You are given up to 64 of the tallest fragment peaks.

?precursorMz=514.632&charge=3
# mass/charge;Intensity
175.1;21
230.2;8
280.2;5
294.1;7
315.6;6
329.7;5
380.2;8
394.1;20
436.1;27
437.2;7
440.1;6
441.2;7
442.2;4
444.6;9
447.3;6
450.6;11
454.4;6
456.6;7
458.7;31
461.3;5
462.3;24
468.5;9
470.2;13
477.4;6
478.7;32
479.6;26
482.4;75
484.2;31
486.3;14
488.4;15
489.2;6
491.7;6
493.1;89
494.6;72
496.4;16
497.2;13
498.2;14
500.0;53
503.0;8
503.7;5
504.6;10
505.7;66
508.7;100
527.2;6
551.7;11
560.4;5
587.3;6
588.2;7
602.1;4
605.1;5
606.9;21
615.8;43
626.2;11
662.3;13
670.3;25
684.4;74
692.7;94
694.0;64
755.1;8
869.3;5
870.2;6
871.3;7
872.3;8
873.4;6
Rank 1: (tmt)-K(tmt)AEEVSQHR - 0.99
Share of listed intensity explained: 21%
Matched peaks: b8++ 684.4, b7++ 615.8, y8++ 478.7, b4++ 458.7, b7-H2O++ 606.9, y1 175.1, b3++ 394.1, b6++ 551.7, y5 626.2, y4 527.2, y3 440.1

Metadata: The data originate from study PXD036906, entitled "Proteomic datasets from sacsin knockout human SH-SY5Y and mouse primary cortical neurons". Species of origin: Mus musculus. The proteins were cleaved with trypsin. The technique used to fragment the peptides was CID. Fragments were measured at unit resolution, so match them within 0.5 m/z.